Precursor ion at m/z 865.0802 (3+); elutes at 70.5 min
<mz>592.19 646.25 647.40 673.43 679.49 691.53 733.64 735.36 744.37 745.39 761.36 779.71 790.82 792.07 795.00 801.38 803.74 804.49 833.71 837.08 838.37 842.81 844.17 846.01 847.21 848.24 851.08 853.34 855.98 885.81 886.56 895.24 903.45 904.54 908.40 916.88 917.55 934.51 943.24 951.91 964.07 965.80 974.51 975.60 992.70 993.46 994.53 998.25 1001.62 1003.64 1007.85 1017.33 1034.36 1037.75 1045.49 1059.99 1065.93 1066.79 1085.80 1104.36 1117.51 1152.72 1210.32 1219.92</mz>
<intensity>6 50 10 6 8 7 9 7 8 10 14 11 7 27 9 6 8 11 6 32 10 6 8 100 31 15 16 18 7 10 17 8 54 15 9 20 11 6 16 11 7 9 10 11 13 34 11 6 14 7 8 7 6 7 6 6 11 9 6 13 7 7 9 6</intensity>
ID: EGYEIVLVNSNPATIMTDPGMADR
Confidence: probable
Measured neutral mass: 2592.219 Da
Residues whose order the peaks leave open: E1-I5, N9-S10, N11-I15, M16-T17, P19-A22
Labelled peaks: b5 592.19; y6 646.25; y6 isotope 647.40; b14-H2O++ 735.36; y14++ 745.39; y7 761.36; b15-H2O++ 792.07; b7 804.49; y16-H2O++ 837.08; y16++ 846.01; b8 903.45; b8 isotope 904.54; b17++ 916.88; y18++ 951.91; b18++ 974.51; y9 993.46; y9 isotope 994.53; y19++ 1001.62; b22++ 1152.72; b23++ 1210.32

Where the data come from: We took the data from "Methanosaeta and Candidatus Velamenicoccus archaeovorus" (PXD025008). Experimental condition: run type: fraction series; organism: Methanosaeta and Candidatus Velamenicoccus archaeovorus (enrichment culture); material: cells; medium: methanogenic medium with limonene as carbon source; extract: 10 000 S pellet (10kS cells); fraction: gel slice 01. Proteins were digested with trypsin. Precursors were fragmented using CID; instrument: LTQ Orbitrap Velos. Expect fragment mass errors of up to 0.5 m/z.